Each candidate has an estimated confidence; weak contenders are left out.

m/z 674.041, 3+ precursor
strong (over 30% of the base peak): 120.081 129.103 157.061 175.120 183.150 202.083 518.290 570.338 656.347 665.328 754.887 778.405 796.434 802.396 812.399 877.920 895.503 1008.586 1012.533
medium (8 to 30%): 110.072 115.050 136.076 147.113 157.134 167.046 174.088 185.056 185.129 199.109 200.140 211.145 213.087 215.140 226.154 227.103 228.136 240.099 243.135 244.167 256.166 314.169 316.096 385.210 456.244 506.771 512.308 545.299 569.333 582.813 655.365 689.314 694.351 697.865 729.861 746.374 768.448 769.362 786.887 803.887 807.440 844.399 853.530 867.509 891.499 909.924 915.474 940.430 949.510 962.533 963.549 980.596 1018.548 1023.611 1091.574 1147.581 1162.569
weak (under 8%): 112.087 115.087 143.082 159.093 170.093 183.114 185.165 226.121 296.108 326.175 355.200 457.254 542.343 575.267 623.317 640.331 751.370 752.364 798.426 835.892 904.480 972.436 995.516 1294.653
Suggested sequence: RVNSLPEVLPILNSDEPK
How sure: very strong, 99%
Molecular formula: C89H150N24O29
Share of listed intensity explained: 32%
Protein: Integrin alpha-6 (ITGA6, P23229)
Observed mass: 2019.101 Da
Residues the ladder does not order: R1-S4, P6-E7, S14-E16
Assigned peaks:
* 147.113 = y_1 +K
* 244.167 = y_2 +P
* 575.267 = y_5 +SDE
* 689.314 = y_6 +N
* 802.396 = y_7 +L
* 915.474 = y_8 +I
* 1012.533 = y_9 +P
* 506.771 = y_9 2+
* 457.254 = b_4
* 570.338 = b_5 +L
* 796.434 = b_7 +PE
* 895.503 = b_8 +V
* 1008.586 = b_9 +L
* 129.103 = y_1-H2O
* 226.154 = y_2-H2O
* 355.200 = y_3-H2O
* 995.516 = y_9-NH3
* 120.081 = b_2-NH3 2+
* 542.343 = a_5
* 867.509 = a_8
* 980.596 = a_9
* 326.175 = int PEV
* 640.331 = int PILNSD
* 112.087 = Imm-R-NH3

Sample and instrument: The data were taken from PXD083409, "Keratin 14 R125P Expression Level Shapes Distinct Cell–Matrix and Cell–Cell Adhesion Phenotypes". The sample comes from Homo sapiens. Recorded for this sample: material: integrin adhesion complexes from keratinocytes; time: 72 h culture; extract: DTBP-crosslinked integrin adhesion complex isolation, in-gel trypsin digestion. Proteins were proteolysed with trypsin. MS used: Q Exactive HF.